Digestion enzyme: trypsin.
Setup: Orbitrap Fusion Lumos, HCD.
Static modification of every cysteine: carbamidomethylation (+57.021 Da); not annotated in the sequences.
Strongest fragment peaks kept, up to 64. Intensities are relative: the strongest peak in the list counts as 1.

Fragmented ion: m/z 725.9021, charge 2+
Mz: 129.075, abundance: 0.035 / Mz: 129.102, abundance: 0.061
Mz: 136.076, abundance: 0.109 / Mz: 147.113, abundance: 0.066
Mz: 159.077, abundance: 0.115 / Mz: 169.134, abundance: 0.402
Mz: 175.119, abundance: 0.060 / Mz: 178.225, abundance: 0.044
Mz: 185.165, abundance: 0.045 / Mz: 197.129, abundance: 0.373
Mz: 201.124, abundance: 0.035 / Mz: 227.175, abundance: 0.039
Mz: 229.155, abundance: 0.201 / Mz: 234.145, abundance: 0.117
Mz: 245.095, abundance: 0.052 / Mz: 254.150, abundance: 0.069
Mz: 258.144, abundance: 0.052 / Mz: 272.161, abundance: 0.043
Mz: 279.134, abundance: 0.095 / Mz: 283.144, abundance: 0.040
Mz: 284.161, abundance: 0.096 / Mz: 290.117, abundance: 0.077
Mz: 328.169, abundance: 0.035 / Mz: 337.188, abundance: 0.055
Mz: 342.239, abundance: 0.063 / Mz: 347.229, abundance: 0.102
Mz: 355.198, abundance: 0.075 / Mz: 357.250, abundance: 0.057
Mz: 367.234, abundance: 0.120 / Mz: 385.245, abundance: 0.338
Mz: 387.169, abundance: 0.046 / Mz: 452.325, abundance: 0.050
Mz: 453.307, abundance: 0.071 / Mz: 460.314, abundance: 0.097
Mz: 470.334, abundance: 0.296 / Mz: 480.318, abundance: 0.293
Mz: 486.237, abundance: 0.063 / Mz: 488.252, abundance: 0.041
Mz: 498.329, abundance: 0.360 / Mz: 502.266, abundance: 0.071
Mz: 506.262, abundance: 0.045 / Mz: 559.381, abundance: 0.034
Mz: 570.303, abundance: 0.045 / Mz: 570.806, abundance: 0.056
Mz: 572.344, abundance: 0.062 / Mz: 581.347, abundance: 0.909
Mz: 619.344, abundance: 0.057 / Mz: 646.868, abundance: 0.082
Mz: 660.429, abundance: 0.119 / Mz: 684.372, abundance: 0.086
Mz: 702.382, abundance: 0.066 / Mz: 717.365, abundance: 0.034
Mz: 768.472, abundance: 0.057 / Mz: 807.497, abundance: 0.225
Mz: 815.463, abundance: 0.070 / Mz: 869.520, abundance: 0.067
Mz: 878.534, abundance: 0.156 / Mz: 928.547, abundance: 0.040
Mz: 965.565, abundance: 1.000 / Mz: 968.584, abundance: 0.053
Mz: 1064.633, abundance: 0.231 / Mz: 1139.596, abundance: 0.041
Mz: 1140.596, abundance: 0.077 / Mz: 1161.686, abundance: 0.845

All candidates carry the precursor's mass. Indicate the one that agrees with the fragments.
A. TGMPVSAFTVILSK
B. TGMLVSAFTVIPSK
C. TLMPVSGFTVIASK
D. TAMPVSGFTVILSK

Choose A, TGMPVSAFTVILSK.

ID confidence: very strong, 99%
Fragment assignments: y1 147.113, y2 234.145, y3 347.229, y4 460.314, y5 559.381, y6 660.429, y7 807.497, y8 878.534, y9 965.565, y10 1064.633, y11 1161.686, y11^2 581.347, y12^2 646.868, b2 159.077, b3 290.117, b4 387.169, b5 486.237, y1-H2O 129.102, y11-H2O^2 572.344, internal PV-CO 169.134, internal PV 197.129, internal TV 201.124, internal IL 227.175, internal VSA 258.144, internal PVS 284.161, internal MPV 328.169, internal PVSA 355.198, internal PVSAF 502.266